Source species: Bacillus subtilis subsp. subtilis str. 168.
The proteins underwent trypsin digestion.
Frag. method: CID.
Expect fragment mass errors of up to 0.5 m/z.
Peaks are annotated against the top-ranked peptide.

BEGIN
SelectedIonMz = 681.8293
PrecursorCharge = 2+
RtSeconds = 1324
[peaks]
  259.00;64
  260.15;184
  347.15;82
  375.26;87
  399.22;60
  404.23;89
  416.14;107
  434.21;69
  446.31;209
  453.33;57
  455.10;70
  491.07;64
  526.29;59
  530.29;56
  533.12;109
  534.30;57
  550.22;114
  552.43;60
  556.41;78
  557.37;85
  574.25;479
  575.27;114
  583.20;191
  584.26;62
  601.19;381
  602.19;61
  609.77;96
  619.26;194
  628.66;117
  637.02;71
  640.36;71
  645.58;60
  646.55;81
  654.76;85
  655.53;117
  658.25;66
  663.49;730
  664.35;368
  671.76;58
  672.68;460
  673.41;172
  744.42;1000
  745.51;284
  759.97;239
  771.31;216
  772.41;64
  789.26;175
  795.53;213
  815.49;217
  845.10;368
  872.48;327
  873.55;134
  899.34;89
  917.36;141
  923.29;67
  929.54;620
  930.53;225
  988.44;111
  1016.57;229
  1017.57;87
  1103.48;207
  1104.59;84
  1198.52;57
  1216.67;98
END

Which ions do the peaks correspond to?
y3 (375.26), y4 (446.31), y5 (574.25), y7 (744.42), y8 (815.49), y9 (872.48), y10 (929.54), y11 (1016.57), y12++ (552.43), y13++ (609.77), b4 (347.15), b5 (434.21), b6 (491.07), b8 (619.26), b10 (789.26), b11 (917.36), b12 (988.44), b13 (1103.48), b14 (1216.67), y5-H2O (556.41), y5-NH3 (557.37), y8-H2O++ (399.22), b5-H2O (416.14), b7-H2O (530.29), b8-H2O (601.19), b9-H2O (658.25), b10-H2O (771.31), b11-H2O (899.34), b14-H2O (1198.52), b3 or y2 (260.15), precursor-H2O++ (672.68), y5 13C (575.27), b8-H2O 13C (602.19), y7 13C (745.51), b10-H2O 13C (772.41), y9 13C (873.55), y10 13C (930.53), y11 13C (1017.57), b13 13C (1104.59)

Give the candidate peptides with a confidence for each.
1) GSDSSGGAGIQADLK 0.99

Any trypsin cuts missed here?
None.

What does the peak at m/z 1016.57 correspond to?
The signal at m/z 1016.57 is annotated y11: the last 11 residues (SGGAGIQADLK), charge 1+.